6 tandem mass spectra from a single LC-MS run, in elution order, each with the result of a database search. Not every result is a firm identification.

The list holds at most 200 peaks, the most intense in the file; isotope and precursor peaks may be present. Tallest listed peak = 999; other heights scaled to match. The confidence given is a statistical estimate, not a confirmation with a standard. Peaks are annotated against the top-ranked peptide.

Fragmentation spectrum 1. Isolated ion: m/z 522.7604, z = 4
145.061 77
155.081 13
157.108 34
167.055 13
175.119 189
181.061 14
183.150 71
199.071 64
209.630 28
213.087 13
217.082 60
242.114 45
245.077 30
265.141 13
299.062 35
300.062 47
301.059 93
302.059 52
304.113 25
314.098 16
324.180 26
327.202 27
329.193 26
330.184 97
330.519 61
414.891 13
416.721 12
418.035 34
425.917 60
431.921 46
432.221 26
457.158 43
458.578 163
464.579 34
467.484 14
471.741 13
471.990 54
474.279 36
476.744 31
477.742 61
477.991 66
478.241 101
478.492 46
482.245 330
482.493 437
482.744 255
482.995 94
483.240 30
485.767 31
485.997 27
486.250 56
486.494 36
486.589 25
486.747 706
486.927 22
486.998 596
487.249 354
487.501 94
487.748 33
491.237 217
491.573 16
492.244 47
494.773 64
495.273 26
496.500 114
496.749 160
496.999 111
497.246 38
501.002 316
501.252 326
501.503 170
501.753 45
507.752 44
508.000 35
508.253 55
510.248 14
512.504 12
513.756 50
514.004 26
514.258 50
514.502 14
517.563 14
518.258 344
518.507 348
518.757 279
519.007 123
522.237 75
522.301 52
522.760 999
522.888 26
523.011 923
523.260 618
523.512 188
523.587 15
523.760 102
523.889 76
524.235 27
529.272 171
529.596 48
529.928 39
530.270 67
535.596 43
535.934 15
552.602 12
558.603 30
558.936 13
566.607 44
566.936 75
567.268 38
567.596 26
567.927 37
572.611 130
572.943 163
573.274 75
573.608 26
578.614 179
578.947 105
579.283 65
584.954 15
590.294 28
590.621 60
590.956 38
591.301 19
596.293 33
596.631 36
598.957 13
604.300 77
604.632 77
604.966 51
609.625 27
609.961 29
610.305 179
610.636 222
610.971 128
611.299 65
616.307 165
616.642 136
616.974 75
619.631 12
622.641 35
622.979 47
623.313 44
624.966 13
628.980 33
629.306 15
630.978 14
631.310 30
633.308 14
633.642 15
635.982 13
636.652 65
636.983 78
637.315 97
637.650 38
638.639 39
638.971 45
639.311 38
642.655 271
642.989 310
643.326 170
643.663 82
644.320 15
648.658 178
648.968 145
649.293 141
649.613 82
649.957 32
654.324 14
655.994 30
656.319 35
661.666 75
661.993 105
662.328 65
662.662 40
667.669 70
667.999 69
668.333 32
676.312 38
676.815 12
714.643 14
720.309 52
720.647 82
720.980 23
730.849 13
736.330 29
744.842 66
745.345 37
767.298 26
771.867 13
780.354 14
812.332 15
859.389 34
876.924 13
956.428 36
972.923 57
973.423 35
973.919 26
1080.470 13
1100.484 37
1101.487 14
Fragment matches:
y1+ 175.119
y3++ 209.630
y6++ 416.721
y7++ 494.773
y7+++ 330.184
y12+++ 535.596
y13+++ 578.614
y14+++ 616.307
y15+++ 648.658
y15++++ 486.747
y16+++ 667.669
y16++++ 501.002
b2+ 145.061
b3+ 242.114
b10+ 1100.484
b16+++ 638.639
y1-H2O+ 157.108
y7-H2O++ 485.767
precursor-H2O++++ 518.258
precursor-NH3++++ 518.507
precursor++++ 522.760
y7+++ M+1 330.519
y15++++ M+1 486.998
y15++++ M+2 487.249
y15++++ M+3 487.501
y7++ M+1 495.273
y16++++ M+1 501.252
y16++++ M+2 501.503
y16++++ M+3 501.753
precursor-NH3++++ M+1 518.757
precursor-NH3++++ M+2 519.007
precursor++++ M+1 523.011
precursor++++ M+2 523.260
precursor++++ M+3 523.512
y12+++ M+1 535.934
y13+++ M+1 578.947
y13+++ M+2 579.283
y14+++ M+1 616.642
y14+++ M+2 616.974
b16+++ M+1 638.971
y16+++ M+1 667.999
y16+++ M+2 668.333
b10+ M+1 1101.487
Candidate: SGPLEESERDRREESRR
Probability: 98%
Molecular formula: C81H138N32O33 | Mass error: +1.0 ppm

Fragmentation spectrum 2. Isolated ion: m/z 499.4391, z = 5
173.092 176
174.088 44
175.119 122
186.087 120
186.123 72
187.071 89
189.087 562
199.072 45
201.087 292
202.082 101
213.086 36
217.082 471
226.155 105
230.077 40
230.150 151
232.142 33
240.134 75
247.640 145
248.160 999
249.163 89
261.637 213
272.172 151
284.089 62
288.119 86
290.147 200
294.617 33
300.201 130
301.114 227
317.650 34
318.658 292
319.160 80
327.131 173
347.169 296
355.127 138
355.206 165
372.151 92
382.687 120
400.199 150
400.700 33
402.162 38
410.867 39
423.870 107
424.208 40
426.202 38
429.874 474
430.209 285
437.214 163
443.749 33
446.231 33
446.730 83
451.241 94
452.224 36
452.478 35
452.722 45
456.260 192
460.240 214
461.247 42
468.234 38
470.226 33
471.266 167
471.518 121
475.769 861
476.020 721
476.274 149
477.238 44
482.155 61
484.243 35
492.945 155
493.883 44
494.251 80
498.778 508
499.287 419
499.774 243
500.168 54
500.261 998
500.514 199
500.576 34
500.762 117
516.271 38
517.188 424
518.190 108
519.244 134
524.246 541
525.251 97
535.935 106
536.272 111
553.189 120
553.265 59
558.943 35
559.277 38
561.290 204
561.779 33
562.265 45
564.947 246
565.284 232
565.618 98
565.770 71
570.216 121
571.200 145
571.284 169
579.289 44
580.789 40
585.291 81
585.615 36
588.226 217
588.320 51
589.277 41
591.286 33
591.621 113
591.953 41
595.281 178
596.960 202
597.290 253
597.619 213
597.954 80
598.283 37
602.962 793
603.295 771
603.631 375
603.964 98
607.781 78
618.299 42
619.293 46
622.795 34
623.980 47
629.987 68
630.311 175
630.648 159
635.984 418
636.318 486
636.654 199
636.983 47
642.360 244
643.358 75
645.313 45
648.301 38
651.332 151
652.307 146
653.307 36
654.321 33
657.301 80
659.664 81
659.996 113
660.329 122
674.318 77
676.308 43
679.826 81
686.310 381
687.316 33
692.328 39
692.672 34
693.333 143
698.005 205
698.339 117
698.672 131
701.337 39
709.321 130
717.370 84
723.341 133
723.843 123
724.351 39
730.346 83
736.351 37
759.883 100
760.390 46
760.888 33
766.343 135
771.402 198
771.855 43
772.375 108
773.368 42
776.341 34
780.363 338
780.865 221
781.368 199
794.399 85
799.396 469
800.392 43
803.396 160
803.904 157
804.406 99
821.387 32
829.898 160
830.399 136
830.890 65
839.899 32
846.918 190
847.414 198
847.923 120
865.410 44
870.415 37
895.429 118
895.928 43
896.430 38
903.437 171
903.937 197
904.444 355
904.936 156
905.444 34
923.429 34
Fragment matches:
y2+ 248.160
y4+ 460.240
y6+ 717.370
y8+ 903.437
y8++ 452.224
y9++ 516.271
y10++ 580.789
y11++ 645.313
y13++ 759.883
y14++ 803.396
y14+++ 535.935
y15++ 846.918
y15+++ 564.947
y16+++ 602.962
y17+++ 635.984
y18+++ 659.664
y19+++ 698.005
b2+ 217.082
b3+ 288.119
b4+ 402.162
b5+ 517.188
b6+ 588.226
y2-H2O+ 230.150
y3-H2O++ 173.092
y14-H2O++ 794.399
y16-NH3++ 895.429
b2-H2O+ 199.072
b6-H2O+ 570.216
b6-NH3+ 571.200
a2+ 189.087
internal AND 301.114
internal ANDA 372.151
internal EKPD 470.226
internal EEKP 484.243
y2+ M+1 249.163
y4+ M+1 461.247
b5+ M+1 518.190
y14+++ M+1 536.272
y15+++ M+1 565.284
y15+++ M+2 565.618
y16+++ M+1 603.295
y16+++ M+2 603.631
y16+++ M+3 603.964
y17+++ M+1 636.318
y17+++ M+2 636.654
y17+++ M+3 636.983
y18+++ M+1 659.996
y18+++ M+2 660.329
y19+++ M+1 698.339
y19+++ M+2 698.672
y13++ M+1 760.390
y13++ M+2 760.888
y14++ M+1 803.904
y14++ M+2 804.406
y15++ M+1 847.414
y15++ M+2 847.923
y16-NH3++ M+1 895.928
y16-NH3++ M+2 896.430
Candidate: SEANDAVNSSTKEEKGEEKPDTK
Probability: 99%
Molecular formula: C100H165N29O45 | Mass error: +3.1 ppm

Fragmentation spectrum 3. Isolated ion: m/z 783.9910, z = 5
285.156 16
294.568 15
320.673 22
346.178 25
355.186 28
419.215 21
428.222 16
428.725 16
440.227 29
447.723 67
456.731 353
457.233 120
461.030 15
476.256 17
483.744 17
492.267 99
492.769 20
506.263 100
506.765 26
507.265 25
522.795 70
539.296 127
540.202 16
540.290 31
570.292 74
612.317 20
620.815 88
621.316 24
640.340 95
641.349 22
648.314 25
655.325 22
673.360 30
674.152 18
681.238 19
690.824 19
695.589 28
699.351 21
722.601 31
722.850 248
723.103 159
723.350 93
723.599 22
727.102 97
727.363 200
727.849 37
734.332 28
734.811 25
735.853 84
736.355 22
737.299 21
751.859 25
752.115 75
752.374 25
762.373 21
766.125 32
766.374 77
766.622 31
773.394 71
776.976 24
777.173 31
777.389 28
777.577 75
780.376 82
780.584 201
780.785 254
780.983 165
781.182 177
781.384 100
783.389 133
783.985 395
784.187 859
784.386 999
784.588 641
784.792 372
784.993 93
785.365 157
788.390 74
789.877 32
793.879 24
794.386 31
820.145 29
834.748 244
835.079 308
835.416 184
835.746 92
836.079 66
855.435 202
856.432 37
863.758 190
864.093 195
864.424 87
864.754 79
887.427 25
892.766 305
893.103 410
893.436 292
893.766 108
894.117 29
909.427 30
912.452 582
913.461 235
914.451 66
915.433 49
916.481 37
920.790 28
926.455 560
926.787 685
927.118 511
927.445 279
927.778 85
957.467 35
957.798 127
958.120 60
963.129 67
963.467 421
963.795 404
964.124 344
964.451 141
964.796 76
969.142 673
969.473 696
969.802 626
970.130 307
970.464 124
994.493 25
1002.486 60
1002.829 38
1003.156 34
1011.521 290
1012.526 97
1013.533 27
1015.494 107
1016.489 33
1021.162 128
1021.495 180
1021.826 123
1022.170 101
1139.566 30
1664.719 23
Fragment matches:
y6+ 673.360
y7+ 788.390
y8+ 916.481
y9++ 522.795
y13++ 773.394
y21+++ 834.748
y22+++ 863.758
y23+++ 892.766
y24+++ 926.455
y25+++ 969.142
y27+++ 1021.162
b4+ 440.227
b5+ 539.296
b6+ 640.340
b6++ 320.673
b7+ 727.363
b8+ 855.435
b8++ 428.222
b9+ 912.452
b9++ 456.731
b10+ 1011.521
b10++ 506.263
b11+ 1139.566
b11++ 570.292
b12++ 620.815
b26+++ 958.120
b7-H2O++ 355.186
b8-H2O++ 419.215
b9-H2O++ 447.723
b10-NH3+ 994.493
b13-H2O++ 655.325
precursor-H2O^5 780.376
precursor-NH3^5 780.584
precursor^5 783.985
internal QGV 285.156
b8++ M+1 428.725
b9++ M+1 457.233
b10++ M+1 506.765
b10++ M+2 507.265
b12++ M+1 621.316
b6+ M+1 641.349
precursor-NH3^5 M+1 780.785
precursor-NH3^5 M+2 780.983
precursor-NH3^5 M+3 781.182
precursor^5 M+1 784.187
precursor^5 M+2 784.386
precursor^5 M+3 784.588
y21+++ M+1 835.079
y21+++ M+2 835.416
y21+++ M+3 835.746
b8+ M+1 856.432
y22+++ M+1 864.093
y22+++ M+2 864.424
y22+++ M+3 864.754
y23+++ M+1 893.103
y23+++ M+2 893.436
y23+++ M+3 893.766
b9+ M+1 913.461
y24+++ M+1 926.787
y24+++ M+2 927.118
y24+++ M+3 927.445
y25+++ M+1 969.473
y25+++ M+2 969.802
y25+++ M+3 970.130
b10+ M+1 1012.526
b10+ M+2 1013.533
y27+++ M+1 1021.495
y27+++ M+2 1021.826
Candidate: RGPEVTSQGVQTSSPAC[+57.0215]KQEKDDKEEKKDAAEQVR
Probability: 90%
Molecular formula: C159H267N51O62S | Mass error: +4.0 ppm

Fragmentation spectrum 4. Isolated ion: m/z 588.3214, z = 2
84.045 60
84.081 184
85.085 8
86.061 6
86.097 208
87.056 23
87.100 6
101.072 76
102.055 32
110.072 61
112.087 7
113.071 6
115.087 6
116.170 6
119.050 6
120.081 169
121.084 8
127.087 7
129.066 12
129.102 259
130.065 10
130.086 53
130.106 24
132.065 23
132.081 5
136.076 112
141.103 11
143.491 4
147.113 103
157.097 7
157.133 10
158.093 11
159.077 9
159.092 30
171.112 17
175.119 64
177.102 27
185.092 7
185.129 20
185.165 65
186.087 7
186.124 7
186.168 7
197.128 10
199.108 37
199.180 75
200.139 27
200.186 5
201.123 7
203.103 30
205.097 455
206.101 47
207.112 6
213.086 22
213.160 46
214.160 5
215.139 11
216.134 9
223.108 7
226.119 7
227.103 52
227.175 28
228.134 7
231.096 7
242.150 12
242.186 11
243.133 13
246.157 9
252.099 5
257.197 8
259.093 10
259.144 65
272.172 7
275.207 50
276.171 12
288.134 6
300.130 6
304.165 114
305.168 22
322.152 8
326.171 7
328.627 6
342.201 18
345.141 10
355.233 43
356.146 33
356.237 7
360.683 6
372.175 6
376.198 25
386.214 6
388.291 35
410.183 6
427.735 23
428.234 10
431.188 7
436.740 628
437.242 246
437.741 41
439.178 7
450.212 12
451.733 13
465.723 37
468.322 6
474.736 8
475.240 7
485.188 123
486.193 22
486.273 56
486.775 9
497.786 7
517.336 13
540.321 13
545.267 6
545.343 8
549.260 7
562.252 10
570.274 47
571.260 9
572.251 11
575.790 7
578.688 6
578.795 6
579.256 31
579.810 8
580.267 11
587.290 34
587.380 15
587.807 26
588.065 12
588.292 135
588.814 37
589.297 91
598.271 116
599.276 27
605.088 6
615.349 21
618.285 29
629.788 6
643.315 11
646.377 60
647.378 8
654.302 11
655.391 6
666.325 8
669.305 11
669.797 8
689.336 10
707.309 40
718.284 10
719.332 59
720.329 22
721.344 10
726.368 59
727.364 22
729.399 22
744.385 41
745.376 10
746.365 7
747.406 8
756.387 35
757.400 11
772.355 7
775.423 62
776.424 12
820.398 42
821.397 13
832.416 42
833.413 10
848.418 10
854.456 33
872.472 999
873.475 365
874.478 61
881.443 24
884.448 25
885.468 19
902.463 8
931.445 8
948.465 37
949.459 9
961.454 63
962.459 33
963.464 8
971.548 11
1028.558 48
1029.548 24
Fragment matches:
y1+ 147.113
y2+ 275.207
y3+ 388.291
y4+ 517.336
y5+ 646.377
y6+ 775.423
y7+ 872.472
y7++ 436.740
y8+ 971.548
y8++ 486.273
y9+ 1028.558
b2+ 205.097
b3+ 304.165
y1-H2O+ 129.102
y1-NH3+ 130.086
y2-H2O+ 257.197
y7-H2O+ 854.456
y7-H2O++ 427.735
a2+ 177.102
a3+ 276.171
precursor-NH3++ 579.810
internal GV 157.097
internal VP 197.128
internal PE-CO 199.108
internal EI-CO 215.139
internal PE 227.103
internal EE-CO 231.096
internal IK 242.186
internal EI 243.133
internal EE 259.093
internal VPE 326.171
internal PEE 356.146
internal EEI 372.175
internal PEEE 485.188
internal PEEEI 598.271
internal PEEEIK 726.368
E-H2O immonium 84.045
K-NH3 immonium 84.081
L/I immonium 86.097
E immonium 102.055
F immonium 120.081
K-NH3 immonium M+1 85.085
L/I immonium M+1 87.100
F immonium M+1 121.084
y1-H2O+ M+1 130.106
b2+ M+1 206.101
b3+ M+1 305.168
y7-H2O++ M+1 428.234
y7++ M+1 437.242
y7++ M+2 437.741
internal PEEE M+1 486.193
y8++ M+1 486.775
internal PEEEI M+1 599.276
y5+ M+1 647.378
internal PEEEIK M+1 727.364
y6+ M+1 776.424
y7+ M+1 873.475
y7+ M+2 874.478
Candidate: FGVPEEEIKK
Probability: 99%
Molecular formula: C54H86N12O17 | Mass error: +4.1 ppm

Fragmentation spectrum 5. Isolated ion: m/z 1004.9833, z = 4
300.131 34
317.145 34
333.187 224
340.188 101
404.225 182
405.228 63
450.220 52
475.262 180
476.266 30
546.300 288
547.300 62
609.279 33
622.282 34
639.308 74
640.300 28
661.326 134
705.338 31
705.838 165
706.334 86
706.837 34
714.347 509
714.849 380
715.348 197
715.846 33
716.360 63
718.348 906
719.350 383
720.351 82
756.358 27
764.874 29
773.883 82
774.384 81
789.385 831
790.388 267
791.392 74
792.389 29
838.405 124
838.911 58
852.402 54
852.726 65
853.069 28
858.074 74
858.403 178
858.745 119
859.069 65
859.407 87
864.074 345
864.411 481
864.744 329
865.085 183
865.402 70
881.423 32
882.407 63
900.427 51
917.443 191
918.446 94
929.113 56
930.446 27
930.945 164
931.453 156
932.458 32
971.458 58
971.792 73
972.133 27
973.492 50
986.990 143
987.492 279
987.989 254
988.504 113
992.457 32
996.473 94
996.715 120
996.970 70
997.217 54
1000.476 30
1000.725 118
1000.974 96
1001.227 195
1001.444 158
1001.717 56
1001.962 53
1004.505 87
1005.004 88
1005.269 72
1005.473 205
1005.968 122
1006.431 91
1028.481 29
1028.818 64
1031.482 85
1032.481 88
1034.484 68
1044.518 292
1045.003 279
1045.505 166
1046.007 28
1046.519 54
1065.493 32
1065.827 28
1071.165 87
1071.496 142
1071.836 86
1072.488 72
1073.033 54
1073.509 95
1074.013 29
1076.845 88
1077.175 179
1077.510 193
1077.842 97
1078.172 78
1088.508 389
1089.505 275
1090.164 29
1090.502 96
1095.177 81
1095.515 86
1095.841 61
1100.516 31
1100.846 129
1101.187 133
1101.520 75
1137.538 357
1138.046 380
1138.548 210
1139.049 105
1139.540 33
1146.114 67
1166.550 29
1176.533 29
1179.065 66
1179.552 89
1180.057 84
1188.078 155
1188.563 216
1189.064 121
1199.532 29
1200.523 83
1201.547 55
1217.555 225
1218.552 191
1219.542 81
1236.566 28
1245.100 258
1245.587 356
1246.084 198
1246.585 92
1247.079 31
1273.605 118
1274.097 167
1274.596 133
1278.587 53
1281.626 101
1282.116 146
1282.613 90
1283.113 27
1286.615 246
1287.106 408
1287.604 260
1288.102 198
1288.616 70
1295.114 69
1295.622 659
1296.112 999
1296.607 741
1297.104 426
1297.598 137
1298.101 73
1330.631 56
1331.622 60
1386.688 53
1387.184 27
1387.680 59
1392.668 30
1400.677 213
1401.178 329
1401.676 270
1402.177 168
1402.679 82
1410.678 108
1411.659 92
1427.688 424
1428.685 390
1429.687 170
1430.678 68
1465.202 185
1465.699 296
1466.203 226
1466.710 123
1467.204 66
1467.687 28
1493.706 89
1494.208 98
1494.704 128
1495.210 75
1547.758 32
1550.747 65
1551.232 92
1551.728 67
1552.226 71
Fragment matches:
y3+ 333.187
y4+ 404.225
y5+ 475.262
y7+ 661.326
y8+ 718.348
y9+ 789.385
y10+ 917.443
y11+ 1031.482
y12+ 1088.508
y13+ 1217.555
y13++ 609.279
y14+ 1330.631
y15+ 1427.688
y15++ 714.347
y16++ 764.874
b4+ 546.300
b13++ 773.883
b14++ 838.405
b16++ 930.945
b17++ 987.492
b18++ 1044.518
b19++ 1073.033
b20++ 1137.538
b21++ 1188.078
b22++ 1245.100
b23++ 1295.622
b23+++ 864.074
b25++ 1400.677
b26++ 1465.202
b27++ 1493.706
b28++ 1550.747
b29+++ 1076.845
b30+++ 1100.516
y10-NH3+ 900.427
y10-H2O++ 450.220
y13-H2O+ 1199.532
y13-NH3+ 1200.523
y15-NH3+ 1410.678
y15-H2O++ 705.338
y15-NH3++ 705.838
y16-NH3++ 756.358
b15-NH3++ 858.403
b21-H2O++ 1179.065
b21-NH3++ 1179.552
b22-NH3++ 1236.566
b23-H2O++ 1286.615
precursor-H2O++++ 1000.476
precursor-NH3++++ 1000.725
internal GNQ 300.131
internal TNT 317.145
internal PIE 340.188
internal PIEGNQ 639.308
y4+ M+1 405.228
y5+ M+1 476.266
b4+ M+1 547.300
y15-NH3++ M+1 706.334
y15-NH3++ M+2 706.837
y15++ M+1 714.849
y15++ M+2 715.348
y15++ M+3 715.846
y8+ M+1 719.350
y8+ M+2 720.351
b13++ M+1 774.384
y9+ M+1 790.388
y9+ M+2 791.392
y9+ M+3 792.389
b14++ M+1 838.911
b23+++ M+1 864.411
b23+++ M+2 864.744
b23+++ M+3 865.085
y10+ M+1 918.446
b16++ M+1 931.453
b17++ M+1 987.989
precursor-NH3++++ M+1 1000.974
precursor-NH3++++ M+2 1001.227
y11+ M+1 1032.481
b29+++ M+1 1077.175
b29+++ M+2 1077.510
b29+++ M+3 1077.842
y12+ M+1 1089.505
y12+ M+2 1090.502
b20++ M+1 1138.046
b20++ M+2 1138.548
b20++ M+3 1139.049
b21-NH3++ M+1 1180.057
y13+ M+1 1218.552
b23-H2O++ M+1 1287.106
b23-H2O++ M+2 1287.604
b23-H2O++ M+3 1288.102
b23++ M+1 1296.112
b23++ M+2 1296.607
b23++ M+3 1297.104
b25++ M+1 1401.178
b25++ M+2 1401.676
b25++ M+3 1402.177
y15+ M+1 1428.685
y15+ M+2 1429.687
y15+ M+3 1430.678
b26++ M+1 1465.699
b26++ M+2 1466.203
b26++ M+3 1466.710
b27++ M+1 1494.208
b27++ M+2 1494.704
b27++ M+3 1495.210
Candidate: FREIQQELSSGRN[+0.9840]EGQLNGETNTPIEGNQAGDAAASAR
Probability: 45%
Other contenders: FREIQ[+0.9840]QELSSGRNEGQLNGETNTPIEGNQAGDAAASAR - 25%; FREIQQ[+0.9840]ELSSGRNEGQLNGETNTPIEGNQAGDAAASAR - 25%

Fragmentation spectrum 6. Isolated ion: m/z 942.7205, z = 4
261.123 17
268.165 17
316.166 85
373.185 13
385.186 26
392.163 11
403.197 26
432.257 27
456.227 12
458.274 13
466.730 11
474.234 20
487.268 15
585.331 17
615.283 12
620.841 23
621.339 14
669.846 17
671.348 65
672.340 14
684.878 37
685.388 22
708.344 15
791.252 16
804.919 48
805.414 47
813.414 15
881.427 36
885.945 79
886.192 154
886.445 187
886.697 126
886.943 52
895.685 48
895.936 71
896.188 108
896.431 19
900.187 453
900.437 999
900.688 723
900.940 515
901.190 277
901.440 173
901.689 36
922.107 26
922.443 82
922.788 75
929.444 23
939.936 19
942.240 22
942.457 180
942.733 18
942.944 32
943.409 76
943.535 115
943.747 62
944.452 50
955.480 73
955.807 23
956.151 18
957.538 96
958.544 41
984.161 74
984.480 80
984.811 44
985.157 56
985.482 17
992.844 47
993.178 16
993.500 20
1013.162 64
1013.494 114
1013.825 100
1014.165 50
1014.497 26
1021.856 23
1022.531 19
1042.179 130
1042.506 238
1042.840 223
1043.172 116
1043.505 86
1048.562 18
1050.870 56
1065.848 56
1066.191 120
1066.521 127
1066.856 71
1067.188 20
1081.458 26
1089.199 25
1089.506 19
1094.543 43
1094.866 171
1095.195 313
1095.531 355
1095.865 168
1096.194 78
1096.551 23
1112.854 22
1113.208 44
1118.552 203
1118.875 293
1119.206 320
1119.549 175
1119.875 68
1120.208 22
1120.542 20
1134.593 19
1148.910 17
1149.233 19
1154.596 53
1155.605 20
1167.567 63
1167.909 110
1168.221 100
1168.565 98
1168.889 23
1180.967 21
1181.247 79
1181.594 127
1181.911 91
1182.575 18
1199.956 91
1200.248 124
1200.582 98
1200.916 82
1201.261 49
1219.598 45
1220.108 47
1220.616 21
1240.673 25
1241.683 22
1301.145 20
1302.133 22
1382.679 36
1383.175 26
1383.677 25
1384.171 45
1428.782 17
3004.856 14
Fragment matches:
y3+ 432.257
y8+ 957.538
y10+ 1240.673
y10++ 620.841
y11++ 684.878
y17++ 1022.531
y21++ 1219.598
y21+++ 813.414
y22++ 1301.145
y23++ 1382.679
y23+++ 922.107
y25+++ 984.161
y26+++ 1013.162
y27+++ 1042.179
y28+++ 1065.848
y29+++ 1094.866
y30+++ 1118.552
y32++++ 900.187
b3+ 268.165
b12+ 1167.567
b31+++ 1112.854
y20-NH3++ 1182.575
internal PFA 316.166
internal PFAS 403.197
internal PFASA 474.234
y10++ M+1 621.339
y32++++ M+1 900.437
y32++++ M+2 900.688
y32++++ M+3 900.940
y23+++ M+1 922.443
y8+ M+1 958.544
y26+++ M+1 1013.494
y26+++ M+2 1013.825
y26+++ M+3 1014.165
y27+++ M+1 1042.506
y27+++ M+2 1042.840
y27+++ M+3 1043.172
y28+++ M+1 1066.191
y28+++ M+2 1066.521
y28+++ M+3 1066.856
y29+++ M+1 1095.195
y29+++ M+2 1095.531
y29+++ M+3 1095.865
y21++ M+1 1220.108
y21++ M+2 1220.616
y10+ M+1 1241.683
y23++ M+1 1383.175
y23++ M+2 1383.677
y23++ M+3 1384.171
Candidate: GIPFASASSSVYYGSYSRPYGSDKPWPSLLDKER
Probability: 90%
Molecular formula: C172H251N43O53 | Mass error: +6.9 ppm

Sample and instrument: Species of origin: Homo sapiens. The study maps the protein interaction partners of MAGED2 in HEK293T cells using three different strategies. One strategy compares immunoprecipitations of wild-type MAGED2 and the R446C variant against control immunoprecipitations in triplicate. Sample conditions: strain: HEK293T; material: cells. Digestion of the proteins employed trypsin. Spectra were acquired by HCD fragmentation.